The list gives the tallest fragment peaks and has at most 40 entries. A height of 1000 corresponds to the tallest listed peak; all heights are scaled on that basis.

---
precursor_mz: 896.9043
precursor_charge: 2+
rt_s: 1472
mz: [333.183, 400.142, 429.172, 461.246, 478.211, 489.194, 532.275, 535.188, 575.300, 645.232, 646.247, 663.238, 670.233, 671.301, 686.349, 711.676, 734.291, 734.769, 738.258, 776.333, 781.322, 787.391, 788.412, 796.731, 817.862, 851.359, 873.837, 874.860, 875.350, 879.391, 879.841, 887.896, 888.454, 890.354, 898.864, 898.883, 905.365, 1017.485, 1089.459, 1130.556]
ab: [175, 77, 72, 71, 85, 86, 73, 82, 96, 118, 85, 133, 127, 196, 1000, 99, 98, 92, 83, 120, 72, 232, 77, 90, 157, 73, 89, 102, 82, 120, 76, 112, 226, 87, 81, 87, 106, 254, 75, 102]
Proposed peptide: SASQDC(pam)IETTPGAQEGK [0.99]
Modifications: propionamide on C6
Elemental formula: C71H117N21O31S
Calculated mass: 1791.7945 Da
Precursor mass error: -0.3 ppm
Bond coverage: 9 of 16
Species: Homo sapiens
Order not fixed by the main ion series: S1-A2, S3-D5, P11-G12, A13-Q14, E15-K17
Peak identities: 686.349 y7 | 1017.485 y10 | 787.391 y8 | 888.454 y9 | 333.183 y3 | 817.862 y15++ | 663.238 b6 | 776.333 b7 | 645.232 b6-H2O | 887.896 precursor-H2O++ | 905.365 b8 | 1130.556 y11 | 489.194 b5 | 1089.459 b10-H2O | 532.275 y5

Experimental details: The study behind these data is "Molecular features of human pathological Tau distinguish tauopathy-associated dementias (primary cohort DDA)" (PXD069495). The sample material stems from Homo sapiens. Experimental condition: material: cerebral cortex; clinical group: Alzheimer disease; extract: sarkosyl-insoluble fraction. The digesting enzyme was trypsin. The measurements were made on timsTOF Pro.